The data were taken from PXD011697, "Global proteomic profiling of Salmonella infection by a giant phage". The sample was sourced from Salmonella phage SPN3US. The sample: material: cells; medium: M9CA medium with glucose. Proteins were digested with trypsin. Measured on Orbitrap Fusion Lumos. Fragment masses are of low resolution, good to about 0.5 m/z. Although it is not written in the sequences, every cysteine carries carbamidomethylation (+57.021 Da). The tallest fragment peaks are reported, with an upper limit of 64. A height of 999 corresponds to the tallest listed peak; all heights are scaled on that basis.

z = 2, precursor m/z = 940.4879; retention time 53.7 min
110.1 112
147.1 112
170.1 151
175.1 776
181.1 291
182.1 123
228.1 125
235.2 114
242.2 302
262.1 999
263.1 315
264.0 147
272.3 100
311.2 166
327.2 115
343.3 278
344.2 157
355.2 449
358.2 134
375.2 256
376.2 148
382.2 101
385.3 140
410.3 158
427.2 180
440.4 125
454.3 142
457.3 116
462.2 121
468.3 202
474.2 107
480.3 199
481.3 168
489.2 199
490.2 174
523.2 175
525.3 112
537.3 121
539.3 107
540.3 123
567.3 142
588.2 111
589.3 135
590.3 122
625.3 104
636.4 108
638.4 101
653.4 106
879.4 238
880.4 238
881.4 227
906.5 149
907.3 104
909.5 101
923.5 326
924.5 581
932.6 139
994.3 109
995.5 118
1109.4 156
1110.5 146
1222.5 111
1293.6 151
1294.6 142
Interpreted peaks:
y1 +K: 147.1
y3 +PV: 343.3
y4 +H: 480.3
y8: 879.4
y8^2: 440.4
b2 +NM(+15.99): 262.1
b3 +I: 375.2
b4 +N: 489.2
b5 +V: 588.2
y2-H2O: 228.1
y4-H2O: 462.2
b3-NH3: 358.2
immonium H: 110.1
Call: NM(+15.99)INVALNN(+0.98)GTLQHPVK
Chance of being right: 0.90
Not ruled out: nothing close
Modified residues: oxidation on M2 and deamidation on N9
Error: -0.5 ppm
Cleavages seen: 8 of 16
Precursor neutral mass: 1878.961 Da
Residues whose order the peaks leave open: N1-M2, A6-N9, G10-Q13, P15-V16